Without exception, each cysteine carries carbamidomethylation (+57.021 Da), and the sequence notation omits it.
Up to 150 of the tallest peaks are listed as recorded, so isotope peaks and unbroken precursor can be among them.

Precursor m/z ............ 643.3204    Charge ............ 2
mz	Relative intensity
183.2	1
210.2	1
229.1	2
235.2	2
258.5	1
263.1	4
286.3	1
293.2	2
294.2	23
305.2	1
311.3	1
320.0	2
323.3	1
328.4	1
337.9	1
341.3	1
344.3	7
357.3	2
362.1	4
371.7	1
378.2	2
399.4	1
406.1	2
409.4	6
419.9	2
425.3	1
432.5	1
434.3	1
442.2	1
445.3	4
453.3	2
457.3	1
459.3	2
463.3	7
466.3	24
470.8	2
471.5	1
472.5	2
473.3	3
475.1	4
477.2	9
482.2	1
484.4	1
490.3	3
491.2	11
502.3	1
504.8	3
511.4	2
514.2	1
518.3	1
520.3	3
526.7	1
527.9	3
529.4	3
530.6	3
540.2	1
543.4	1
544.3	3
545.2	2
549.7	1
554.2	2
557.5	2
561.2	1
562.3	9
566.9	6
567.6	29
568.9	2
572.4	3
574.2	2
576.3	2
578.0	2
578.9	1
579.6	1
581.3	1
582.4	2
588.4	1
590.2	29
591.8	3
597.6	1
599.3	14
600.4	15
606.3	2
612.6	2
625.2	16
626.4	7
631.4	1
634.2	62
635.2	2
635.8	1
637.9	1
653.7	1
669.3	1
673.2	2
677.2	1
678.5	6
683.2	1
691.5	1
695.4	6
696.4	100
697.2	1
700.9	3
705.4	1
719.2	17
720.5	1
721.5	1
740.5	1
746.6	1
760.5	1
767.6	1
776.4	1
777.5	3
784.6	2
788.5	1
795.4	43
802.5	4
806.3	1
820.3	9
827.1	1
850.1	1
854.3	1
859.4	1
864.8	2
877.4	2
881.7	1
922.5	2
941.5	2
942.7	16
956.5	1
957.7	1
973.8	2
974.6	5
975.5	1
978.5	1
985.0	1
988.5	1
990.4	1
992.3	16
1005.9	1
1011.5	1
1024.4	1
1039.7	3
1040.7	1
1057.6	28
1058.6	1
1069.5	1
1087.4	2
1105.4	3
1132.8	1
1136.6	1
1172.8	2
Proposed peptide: LDDFVETGDIR(+6.02) (prob. 99%)
Modified residues: a heavy SILAC label on R11
Chemical formula: C49[13C]6H86N14O21
Cleavages seen: 9 of 10
Source protein: Lysosome membrane protein 2 (Scarb2, O35114)
Position in protein: 392-402
Residues the ladder does not order: L1-D2
Annotated peaks:
| m/z | ion |
|---|---|
| 294.2 | y2 |
| 409.4 | y3 |
| 466.3 | y4 |
| 567.6 | y5 |
| 696.4 | y6 |
| 795.4 | y7 |
| 942.7 | y8 |
| 1057.6 | y9 |
| 529.4 | y9^2 |
| 229.1 | b2 |
| 344.3 | b3 |
| 491.2 | b4 |
| 590.2 | b5 |
| 719.2 | b6 |
| 820.3 | b7 |
| 877.4 | b8 |
| 992.3 | b9 |
| 1105.4 | b10 |
| 678.5 | y6-H2O |
| 777.5 | y7-H2O |
| 1039.7 | y9-H2O |
| 473.3 | b4-H2O |
| 572.4 | b5-H2O |
| 802.5 | b7-H2O |
| 974.6 | b9-H2O |
| 463.3 | a4 |
| 562.3 | a5 |
| 634.2 | precursor-H2O^2 |
| 975.5 | b9-H2O 13C |
| 1040.7 | y9-H2O 13C |
| 1058.6 | y9 13C |

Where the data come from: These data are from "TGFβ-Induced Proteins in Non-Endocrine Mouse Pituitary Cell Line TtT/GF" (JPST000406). This one is from Mus musculus. TtT/GF cells SILAC-labelled (light Arg/Lys vs 13C6 Arg/Lys); vehicle (light) mixed with TGFβ or SB431542 (heavy) samples; proteins fractionated into about 24 fractions; LC-MS/MS on LTQ Orbitrap. Sample conditions: strain: TtT/GF; material: cultured cells; silac mix: vehicle (light) and TGFβ (heavy); fraction: fraction 1. Enzymatic digestion was performed using trypsin. What were the spectra measured on? LTQ Orbitrap. Fragment m/z values are accurate only to about 0.5.